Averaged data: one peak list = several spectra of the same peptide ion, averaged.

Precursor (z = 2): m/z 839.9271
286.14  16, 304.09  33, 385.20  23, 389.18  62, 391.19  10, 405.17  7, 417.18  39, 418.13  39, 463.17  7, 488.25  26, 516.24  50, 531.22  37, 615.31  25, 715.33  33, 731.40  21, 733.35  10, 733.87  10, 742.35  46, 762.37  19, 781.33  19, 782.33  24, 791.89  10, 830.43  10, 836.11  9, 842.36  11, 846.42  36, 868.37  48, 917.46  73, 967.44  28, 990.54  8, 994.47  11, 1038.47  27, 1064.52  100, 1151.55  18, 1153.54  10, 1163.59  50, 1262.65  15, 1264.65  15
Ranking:
- MDGIVVFADENSILR, probability 99%
Modified residues: none
Calculated monoisotopic mass: 1677.8396 Da
Matched intensity: 57%
Stretches of unproven order: M1-G3, E10-R15
Assignments:
286.14,internal DGI
304.09,b3
385.20,internal DGIV
389.18,a4
417.18,b4
463.17,internal FADE
488.25,a5
516.24,b5
615.31,b6
731.40,y6
762.37,b7
846.42,y7
917.46,y8
1064.52,y9
1163.59,y10
1262.65,y11

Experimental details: The sample was prepared from Zea mays. Fragmentation was done with CID.